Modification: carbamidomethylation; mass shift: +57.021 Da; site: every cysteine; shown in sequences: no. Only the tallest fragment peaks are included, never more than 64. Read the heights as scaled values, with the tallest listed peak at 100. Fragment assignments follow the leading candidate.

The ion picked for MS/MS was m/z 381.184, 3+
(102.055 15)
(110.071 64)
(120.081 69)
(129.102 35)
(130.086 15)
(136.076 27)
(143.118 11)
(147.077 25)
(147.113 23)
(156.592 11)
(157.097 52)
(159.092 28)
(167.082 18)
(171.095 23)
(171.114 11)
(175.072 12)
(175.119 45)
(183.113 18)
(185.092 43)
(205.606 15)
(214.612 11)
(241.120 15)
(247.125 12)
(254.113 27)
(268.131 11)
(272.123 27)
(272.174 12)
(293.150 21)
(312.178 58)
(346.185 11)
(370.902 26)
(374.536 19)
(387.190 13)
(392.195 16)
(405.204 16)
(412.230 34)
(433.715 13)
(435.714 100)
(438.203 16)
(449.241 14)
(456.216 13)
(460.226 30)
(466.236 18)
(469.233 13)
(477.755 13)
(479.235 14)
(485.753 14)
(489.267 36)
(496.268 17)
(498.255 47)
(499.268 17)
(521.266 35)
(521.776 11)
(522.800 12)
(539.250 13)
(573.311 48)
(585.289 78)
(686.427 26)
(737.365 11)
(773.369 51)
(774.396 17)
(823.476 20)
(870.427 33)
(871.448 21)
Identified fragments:
435.714 → y7^2
585.289 → y4
110.071 → imm(H)
312.178 → y2
157.097 → a2
773.369 → y6
498.255 → y3
175.119 → y1
185.092 → b2
870.427 → y7
159.092 → imm(W)
254.113 → b3-H2O
272.123 → b3
147.077 → int. SS-CO
293.150 → y4^2
167.082 → b2-H2O
438.203 → b5-H2O
241.120 → y3-NH3^2
479.235 → y8^2
456.216 → b5
387.190 → y6^2
539.250 → b6-H2O
175.072 → int. SS
156.592 → y2^2
Proposed sequence: PSSPSTSWHR (prob. 0.99)
Mods: none; Chemical formula: C49H72N16O16; Explained intensity: 50%; Cleavages seen: 8 of 9; Protein: MAP7 domain-containing protein 1 (MAP7D1, Q3KQU3); Protein positions: 467-476; Species: Homo sapiens; Observed mass: 1140.530 Da; Residues whose order the peaks leave open: P1-S2

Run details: organism=Homo sapiens. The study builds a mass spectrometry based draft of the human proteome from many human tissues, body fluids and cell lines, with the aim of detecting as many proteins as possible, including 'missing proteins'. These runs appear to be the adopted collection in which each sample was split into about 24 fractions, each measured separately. enzyme=trypsin. Fragmented by HCD.